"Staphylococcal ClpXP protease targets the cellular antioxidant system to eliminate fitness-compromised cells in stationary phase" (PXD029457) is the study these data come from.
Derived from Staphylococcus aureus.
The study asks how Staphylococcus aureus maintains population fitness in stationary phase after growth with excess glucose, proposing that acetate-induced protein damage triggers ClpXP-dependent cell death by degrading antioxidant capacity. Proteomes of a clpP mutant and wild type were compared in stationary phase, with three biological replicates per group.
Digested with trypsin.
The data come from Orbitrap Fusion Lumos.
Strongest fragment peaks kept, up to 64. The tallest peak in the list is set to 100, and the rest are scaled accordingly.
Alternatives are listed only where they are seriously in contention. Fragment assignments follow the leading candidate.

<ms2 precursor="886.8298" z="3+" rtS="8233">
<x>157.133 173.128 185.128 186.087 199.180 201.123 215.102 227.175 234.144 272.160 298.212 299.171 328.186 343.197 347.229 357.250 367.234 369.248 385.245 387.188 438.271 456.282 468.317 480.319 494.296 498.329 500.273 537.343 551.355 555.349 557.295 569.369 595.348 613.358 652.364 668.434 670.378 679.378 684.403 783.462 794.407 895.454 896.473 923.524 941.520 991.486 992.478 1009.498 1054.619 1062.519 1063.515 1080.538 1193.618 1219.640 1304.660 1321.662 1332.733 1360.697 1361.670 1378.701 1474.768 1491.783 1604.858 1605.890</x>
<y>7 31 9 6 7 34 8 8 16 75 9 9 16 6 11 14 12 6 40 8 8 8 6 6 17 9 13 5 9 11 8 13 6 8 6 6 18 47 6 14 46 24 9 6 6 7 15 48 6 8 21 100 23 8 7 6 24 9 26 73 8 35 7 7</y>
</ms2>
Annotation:
157.133 internal IA-CO
173.128 a2
185.128 internal IA
186.087 internal GQ
199.180 internal II-CO
201.123 b2
227.175 internal II
234.144 y2
272.160 b3
298.212 internal IAI
299.171 internal LGQ
347.229 y3
357.250 a4
367.234 b4-H2O
369.248 internal AIIA
385.245 b4
387.188 internal GSEL
480.319 b5-H2O
494.296 y4
498.329 b5
551.355 b6-H2O
569.369 b6
668.434 b7
679.378 y6
794.407 y7
895.454 y8
923.524 b10-H2O
941.520 b10
991.486 y9-H2O
992.478 y9-NH3
1009.498 y9
1054.619 b11
1062.519 y10-H2O
1063.515 y10-NH3
1080.538 y10
1193.618 y11
1304.660 y12-NH3
1321.662 y12
1360.697 y13-H2O
1361.670 y13-NH3
1378.701 y13
1474.768 y14-NH3
1491.783 y14
1604.858 y15
Likeliest peptide: SIAIIAVGSELLLGQIANTN[Deamidated]GQFLSK (99%)
Modifications: deamidation on N20; Chemical formula: C119H200N30O38; Calculated monoisotopic mass: 2657.4640 Da; Cleavages seen: 20 of 25; Neutral mass: 2657.468 Da